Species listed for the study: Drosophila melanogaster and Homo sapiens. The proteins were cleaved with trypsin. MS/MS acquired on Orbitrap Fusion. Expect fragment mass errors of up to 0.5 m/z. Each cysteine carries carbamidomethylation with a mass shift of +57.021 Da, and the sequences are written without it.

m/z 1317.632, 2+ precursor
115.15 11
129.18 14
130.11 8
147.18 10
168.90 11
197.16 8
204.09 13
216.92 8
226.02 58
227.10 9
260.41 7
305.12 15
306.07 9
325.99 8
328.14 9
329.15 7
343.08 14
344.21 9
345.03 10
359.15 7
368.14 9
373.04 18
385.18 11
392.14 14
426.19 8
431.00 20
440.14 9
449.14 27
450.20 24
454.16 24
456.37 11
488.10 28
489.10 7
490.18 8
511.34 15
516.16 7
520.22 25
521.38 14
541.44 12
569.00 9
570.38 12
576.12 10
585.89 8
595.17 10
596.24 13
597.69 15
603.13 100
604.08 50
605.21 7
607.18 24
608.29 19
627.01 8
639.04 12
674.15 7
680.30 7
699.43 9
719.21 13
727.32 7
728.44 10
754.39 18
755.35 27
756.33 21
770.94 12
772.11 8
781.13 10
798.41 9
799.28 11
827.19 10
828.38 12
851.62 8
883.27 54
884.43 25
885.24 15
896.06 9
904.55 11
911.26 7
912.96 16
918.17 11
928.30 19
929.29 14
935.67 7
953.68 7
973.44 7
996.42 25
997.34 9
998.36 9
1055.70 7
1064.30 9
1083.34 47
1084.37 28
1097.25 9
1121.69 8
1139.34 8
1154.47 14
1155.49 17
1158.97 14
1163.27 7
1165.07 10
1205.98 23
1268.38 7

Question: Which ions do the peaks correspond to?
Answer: y1+ at 147.18, y2+ at 204.09, y3+ or b3-NH3+ at 305.12, y4+ at 392.14, y5+ at 449.14, b4+ at 450.20, y6+ at 520.22, y7+ at 607.18, y8+ at 754.39, a7+ at 799.28, b7+ at 827.19, y9+ at 883.27, y9+ 13C at 884.43, y18++ at 904.55, y10+ at 996.42, y10+ 13C at 997.34, y11+ at 1083.34, y11+ 13C at 1084.37, y12+ at 1154.47

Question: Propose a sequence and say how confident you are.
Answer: [-17.0265]-QIPQFDDPVEQSLASLEFSAGSTGK
Conf.: firm
Runners-up: none

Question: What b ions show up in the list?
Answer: b4 and b7.

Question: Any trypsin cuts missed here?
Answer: No.

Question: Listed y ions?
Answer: y1, y2, y4, y5, y6, y7, y8, y9, y10, y11, y12 and y18.

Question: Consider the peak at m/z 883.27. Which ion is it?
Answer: Identity of m/z 883.27: y9+ - the last 9 residues (EFSAGSTGK), charge 1+.